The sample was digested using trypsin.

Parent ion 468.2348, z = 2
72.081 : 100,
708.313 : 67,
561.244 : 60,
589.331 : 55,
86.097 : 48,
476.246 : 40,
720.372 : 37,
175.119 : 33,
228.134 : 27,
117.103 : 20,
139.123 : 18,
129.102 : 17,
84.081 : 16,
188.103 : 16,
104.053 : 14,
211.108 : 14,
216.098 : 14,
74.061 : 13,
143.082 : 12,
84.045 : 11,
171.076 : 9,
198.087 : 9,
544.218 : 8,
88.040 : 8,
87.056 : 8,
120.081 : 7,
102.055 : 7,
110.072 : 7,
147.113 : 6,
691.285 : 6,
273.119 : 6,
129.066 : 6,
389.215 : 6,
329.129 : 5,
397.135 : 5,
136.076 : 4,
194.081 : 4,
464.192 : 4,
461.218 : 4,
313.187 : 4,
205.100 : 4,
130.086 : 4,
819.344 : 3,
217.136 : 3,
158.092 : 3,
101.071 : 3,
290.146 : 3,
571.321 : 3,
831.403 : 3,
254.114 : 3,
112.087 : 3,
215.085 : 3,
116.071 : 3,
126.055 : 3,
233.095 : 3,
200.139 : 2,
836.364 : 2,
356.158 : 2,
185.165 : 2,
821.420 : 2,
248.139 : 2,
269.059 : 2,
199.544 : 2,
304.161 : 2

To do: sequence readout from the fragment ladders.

The precursor at m/z 468.2348 with charge 2+ has a neutral mass of 934.455 Da.

y series (read from the C-terminus; start 19.018, water plus a proton):
y1 175.119: +156.101 = R
y2 290.146: +115.027 = D
y3 389.215: +99.069 = V
y4 476.246: +87.031 = S
y5 589.331: +113.085 = L/I
y6 720.372: +131.041 = M
y7 821.420: +101.048 = T
Mass difference, last y ion to MH+: 114.04 = N

Assigned peptide NTMLSVDR, theoretical mass 934.454 Da. The mass differences alone cannot distinguish L from I.

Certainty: 99%
Annotation: y1 (175.119), y2 (290.146), y3 (389.215), y4 (476.246), y5 (589.331), y6 (720.372), y7 (821.420), b2 (216.098), y1-NH3 (158.092), y2-NH3 (273.119), y5-H2O (571.321), b2-H2O (198.087), b3-H2O (329.129), a1 (87.056), a2 (188.103), internal-TM-CO (205.100), internal-TM-H2O (215.085), internal-TM (233.095), immonium V (72.081), immonium T (74.061), immonium L/I (86.097), immonium D (88.040), immonium M (104.053), immonium R-NH3 (112.087)